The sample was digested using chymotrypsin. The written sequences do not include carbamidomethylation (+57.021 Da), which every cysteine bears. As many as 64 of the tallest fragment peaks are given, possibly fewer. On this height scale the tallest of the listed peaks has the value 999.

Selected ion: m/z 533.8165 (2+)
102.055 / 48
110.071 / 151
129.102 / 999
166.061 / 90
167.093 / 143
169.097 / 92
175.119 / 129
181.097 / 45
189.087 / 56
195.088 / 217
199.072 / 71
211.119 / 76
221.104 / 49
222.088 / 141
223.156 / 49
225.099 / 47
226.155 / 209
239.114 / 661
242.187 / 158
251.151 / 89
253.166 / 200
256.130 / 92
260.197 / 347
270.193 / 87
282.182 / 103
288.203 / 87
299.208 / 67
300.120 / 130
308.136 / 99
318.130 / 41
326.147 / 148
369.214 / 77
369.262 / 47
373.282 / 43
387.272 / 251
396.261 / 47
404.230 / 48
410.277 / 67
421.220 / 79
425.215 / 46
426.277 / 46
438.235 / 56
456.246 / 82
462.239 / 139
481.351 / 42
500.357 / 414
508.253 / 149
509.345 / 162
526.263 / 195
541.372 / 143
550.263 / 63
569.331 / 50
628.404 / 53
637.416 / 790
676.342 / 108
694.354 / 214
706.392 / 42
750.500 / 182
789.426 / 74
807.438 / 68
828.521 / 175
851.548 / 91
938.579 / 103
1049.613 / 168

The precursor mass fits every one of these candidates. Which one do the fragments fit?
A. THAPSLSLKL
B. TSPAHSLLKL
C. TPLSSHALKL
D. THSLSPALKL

D (THSLSPALKL).

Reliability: very high
Peak annotations: b2 at 239.11; y2 at 260.20; b7 at 694.35; b5 at 526.26; y8 at 828.52; y2-H2O at 242.19; imm H at 110.07; b5-H2O at 508.25; b3 at 326.15; y5 at 541.37; b7-H2O at 676.34; internal PAL at 282.18; b3-H2O at 308.14; internal SPA at 256.13; b4-H2O at 421.22; internal LSPA at 369.21; a2 at 211.12; b8-H2O at 789.43; b8 at 807.44; internal PALK at 410.28; y6 at 628.40; b2-H2O at 221.10; internal HSLS at 425.22; y3 at 373.28